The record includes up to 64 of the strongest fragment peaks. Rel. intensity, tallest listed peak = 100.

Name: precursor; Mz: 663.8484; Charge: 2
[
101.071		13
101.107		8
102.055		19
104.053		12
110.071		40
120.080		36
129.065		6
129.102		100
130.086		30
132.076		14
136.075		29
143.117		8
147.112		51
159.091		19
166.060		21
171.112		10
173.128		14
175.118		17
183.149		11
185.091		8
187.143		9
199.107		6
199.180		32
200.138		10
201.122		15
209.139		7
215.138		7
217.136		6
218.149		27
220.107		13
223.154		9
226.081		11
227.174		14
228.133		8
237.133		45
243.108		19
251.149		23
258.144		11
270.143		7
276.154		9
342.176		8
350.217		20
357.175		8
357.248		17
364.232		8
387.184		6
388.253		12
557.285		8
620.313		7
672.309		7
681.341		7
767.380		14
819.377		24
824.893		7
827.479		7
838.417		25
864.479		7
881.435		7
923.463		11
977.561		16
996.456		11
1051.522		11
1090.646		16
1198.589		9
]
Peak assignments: 147.112: y1, 218.149: y2, 388.253: y4, 923.463: y8, 1051.522: y9, 1198.589: y10, 996.456: b8, 129.102: y1-H2O, 130.086: y1-NH3, 200.138: y2-H2O, 201.122: y2-NH3, 101.107: a1, 101.071: imm(Q), 102.055: imm(E), 120.080: imm(F)
Top hit: KFQC[+57.0215]VFEGIAK
Assignment confidence: firm, 99%
Not ruled out: none
Modified residues: carbamidomethylation on C4
Calculated monoisotopic mass: 1325.6802 Da
Cleavages seen: 7 of 10

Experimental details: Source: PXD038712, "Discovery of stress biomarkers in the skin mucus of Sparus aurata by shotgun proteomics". Material from Sparus aurata was analysed. Sample details: material: skin mucus; treatment: hypoxia. Proteolytic enzyme: trypsin. Measured on Q Exactive.